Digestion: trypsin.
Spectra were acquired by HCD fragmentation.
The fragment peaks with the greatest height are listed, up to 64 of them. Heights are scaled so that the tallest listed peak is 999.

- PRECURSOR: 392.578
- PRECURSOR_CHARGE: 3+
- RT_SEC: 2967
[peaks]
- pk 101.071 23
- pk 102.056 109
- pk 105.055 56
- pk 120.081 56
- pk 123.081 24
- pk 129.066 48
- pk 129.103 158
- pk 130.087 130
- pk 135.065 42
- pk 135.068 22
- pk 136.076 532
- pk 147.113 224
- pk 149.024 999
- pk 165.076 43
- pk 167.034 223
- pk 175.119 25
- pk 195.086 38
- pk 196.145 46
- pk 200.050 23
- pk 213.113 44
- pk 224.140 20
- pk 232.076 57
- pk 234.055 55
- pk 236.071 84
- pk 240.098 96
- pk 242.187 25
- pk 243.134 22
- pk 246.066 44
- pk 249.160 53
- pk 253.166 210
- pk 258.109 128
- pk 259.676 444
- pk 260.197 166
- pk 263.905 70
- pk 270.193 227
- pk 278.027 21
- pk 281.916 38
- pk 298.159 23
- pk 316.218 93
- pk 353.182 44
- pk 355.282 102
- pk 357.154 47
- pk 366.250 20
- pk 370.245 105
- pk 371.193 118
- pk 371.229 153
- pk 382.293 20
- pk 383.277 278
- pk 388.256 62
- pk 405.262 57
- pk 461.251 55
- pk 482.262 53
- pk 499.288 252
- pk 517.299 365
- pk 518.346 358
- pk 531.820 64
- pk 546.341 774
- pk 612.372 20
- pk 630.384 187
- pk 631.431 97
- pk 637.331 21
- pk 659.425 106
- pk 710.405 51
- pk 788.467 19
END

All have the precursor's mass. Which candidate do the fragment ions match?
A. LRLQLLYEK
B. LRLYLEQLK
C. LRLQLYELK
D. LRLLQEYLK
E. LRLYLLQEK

It's B: LRLYLEQLK.

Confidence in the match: high
Peaks accounted for: 101.071 -> Imm-Q, 102.056 -> Imm-E, 129.103 -> y1-H2O+, 130.087 -> y1-NH3+, 136.076 -> Imm-Y, 147.113 -> y1+, 240.098 -> internal-EQ-H2O, 242.187 -> y2-H2O+, 243.134 -> internal-LE, 253.166 -> b2-NH3+, 258.109 -> internal-EQ, 260.197 -> y2+, 270.193 -> b2+, 353.182 -> internal-LEQ-H2O, 355.282 -> a3+, 366.250 -> b3-NH3+, 370.245 -> y3-H2O+, 371.193 -> internal-LEQ, 371.229 -> y3-NH3+, 383.277 -> b3+, 388.256 -> y3+, 499.288 -> y4-H2O+, 517.299 -> y4+, 518.346 -> a4+, 531.820 -> y8++, 546.341 -> b4+, 612.372 -> y5-H2O+, 630.384 -> y5+, 631.431 -> a5+, 659.425 -> b5+, 788.467 -> b6+